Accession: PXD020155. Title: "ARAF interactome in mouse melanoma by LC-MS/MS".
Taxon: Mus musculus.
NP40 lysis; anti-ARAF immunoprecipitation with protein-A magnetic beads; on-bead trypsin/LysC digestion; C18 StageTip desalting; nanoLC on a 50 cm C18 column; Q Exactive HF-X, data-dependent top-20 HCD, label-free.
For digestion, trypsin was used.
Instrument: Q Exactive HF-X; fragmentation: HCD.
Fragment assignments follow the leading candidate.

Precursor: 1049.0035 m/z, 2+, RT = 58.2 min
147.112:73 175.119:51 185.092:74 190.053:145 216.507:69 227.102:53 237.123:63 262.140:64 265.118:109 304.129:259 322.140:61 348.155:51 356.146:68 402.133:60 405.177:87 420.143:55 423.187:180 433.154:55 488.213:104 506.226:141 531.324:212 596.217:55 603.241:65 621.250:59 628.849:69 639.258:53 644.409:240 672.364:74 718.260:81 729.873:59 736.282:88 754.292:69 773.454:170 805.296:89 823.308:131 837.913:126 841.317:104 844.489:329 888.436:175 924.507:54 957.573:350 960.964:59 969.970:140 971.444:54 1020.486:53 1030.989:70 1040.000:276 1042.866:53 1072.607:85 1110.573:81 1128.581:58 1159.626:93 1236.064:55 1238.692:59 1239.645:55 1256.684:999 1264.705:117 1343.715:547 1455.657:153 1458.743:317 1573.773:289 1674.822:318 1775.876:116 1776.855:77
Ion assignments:
- 147.11: y_1
- 262.14: y_2
- 531.32: y_4
- 644.41: y_5
- 773.45: y_6
- 844.49: y_7
- 957.57: y_8
- 1072.61: y_9
- 1159.63: y_10
- 1256.68: y_11
- 628.85: y_11^2+
- 1343.72: y_12
- 672.36: y_12^2+
- 1458.74: y_13
- 729.87: y_13^2+
- 1573.77: y_14
- 1674.82: y_15
- 837.91: y_15^2+
- 1775.88: y_16
- 888.44: y_16^2+
- 969.97: y_17^2+
- 1020.49: y_18^2+
- 322.14: b_3
- 423.19: b_4
- 639.26: b_6
- 754.29: b_7
- 841.32: b_8
- 1239.65: y_11-NH3
- 960.96: y_17-H2O^2+
- 304.13: b_3-H2O
- 405.18: b_4-H2O
- 506.23: b_5-H2O
- 621.25: b_6-H2O
- 736.28: b_7-H2O
- 823.31: b_8-H2O
- 1040.00: prec-H2O^2+
- 185.09: internal SP
- 237.12: internal TY-CO
- 265.12: internal TY
- 433.15: internal TTDD
Suggested sequence: GTYTTDDSPSDIAEIRLDK (0.99)
Mods: none; Calculated mass: 2095.9910 Da; Error: +0.7 ppm; Matched intensity: 79%; Backbone bonds with an ion: 17 of 18; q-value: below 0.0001; Protein match: E3 ubiquitin-protein ligase MYCBP2 (Mycbp2, Q7TPH6); Protein's organism: Mus musculus; Neutral mass: 2095.992 Da